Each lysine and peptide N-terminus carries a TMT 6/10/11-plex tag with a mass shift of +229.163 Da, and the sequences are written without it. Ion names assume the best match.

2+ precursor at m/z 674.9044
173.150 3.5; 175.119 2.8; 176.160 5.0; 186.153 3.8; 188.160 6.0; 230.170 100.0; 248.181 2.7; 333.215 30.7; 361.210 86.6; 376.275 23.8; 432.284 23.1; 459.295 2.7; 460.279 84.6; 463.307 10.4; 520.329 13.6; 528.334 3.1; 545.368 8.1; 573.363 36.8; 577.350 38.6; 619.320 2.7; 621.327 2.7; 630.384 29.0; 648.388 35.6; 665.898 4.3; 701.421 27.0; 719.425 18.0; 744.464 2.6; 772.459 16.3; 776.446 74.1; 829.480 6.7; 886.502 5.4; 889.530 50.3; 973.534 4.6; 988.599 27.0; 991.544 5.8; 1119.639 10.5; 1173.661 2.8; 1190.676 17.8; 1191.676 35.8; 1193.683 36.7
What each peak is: y1 376.275, y2 463.307, y3 520.329, y4 577.350, y5 648.388, y6 719.425, y7 776.446, y8 889.530, y9 988.599, b1 361.210, b2 460.279, b3 573.363, b4 630.384, b5 701.421, b6 772.459, b7 829.480, b8 886.502, b9 973.534, a1 333.215, a2 432.284, a3 545.368, a6 744.464, parent-H2O^2+ 665.898, cleaved tag 230.170
Proposed peptides:
* MVIGAAGGSK [99%]
Elemental formula: C53[13C]8H107N13[15N]2O16S
Theoretical neutral mass: 1347.7950 Da
Matched intensity: 84%
Order not fixed by the main ion series: none

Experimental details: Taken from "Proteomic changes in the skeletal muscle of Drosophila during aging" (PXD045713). Derived from Drosophila melanogaster. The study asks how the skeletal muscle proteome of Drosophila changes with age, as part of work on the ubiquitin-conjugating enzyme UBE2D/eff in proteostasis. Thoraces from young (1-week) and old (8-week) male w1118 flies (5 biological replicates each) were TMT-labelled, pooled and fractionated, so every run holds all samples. Recorded for this sample: run type: fraction series; strain: w1118; material: thorax (skeletal muscle), male; mixed conditions: age 1 week and 8 weeks; fraction: 9. The peptides result from digestion with trypsin. Mass spectrometer Orbitrap Fusion, fragmentation HCD.